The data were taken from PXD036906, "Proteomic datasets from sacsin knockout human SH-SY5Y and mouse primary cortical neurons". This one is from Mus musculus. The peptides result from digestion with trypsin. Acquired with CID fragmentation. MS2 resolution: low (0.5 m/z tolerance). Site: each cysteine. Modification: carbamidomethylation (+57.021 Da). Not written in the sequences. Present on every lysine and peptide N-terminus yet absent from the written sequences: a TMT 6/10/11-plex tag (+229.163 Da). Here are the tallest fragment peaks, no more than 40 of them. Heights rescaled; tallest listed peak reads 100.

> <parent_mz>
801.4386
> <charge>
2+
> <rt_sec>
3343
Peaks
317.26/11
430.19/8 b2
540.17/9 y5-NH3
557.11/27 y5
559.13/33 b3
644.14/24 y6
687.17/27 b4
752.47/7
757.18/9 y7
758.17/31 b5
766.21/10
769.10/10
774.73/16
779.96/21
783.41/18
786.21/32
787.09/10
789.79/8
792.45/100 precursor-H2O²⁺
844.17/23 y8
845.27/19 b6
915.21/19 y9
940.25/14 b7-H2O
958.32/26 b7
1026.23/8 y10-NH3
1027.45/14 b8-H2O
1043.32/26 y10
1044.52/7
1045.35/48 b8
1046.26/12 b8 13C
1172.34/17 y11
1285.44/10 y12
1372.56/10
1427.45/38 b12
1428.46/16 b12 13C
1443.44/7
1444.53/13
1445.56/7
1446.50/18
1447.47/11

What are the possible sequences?
SLEQASLSPLGDR
Confidence: 99%
Other possibilities: -

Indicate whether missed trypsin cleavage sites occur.
It has none.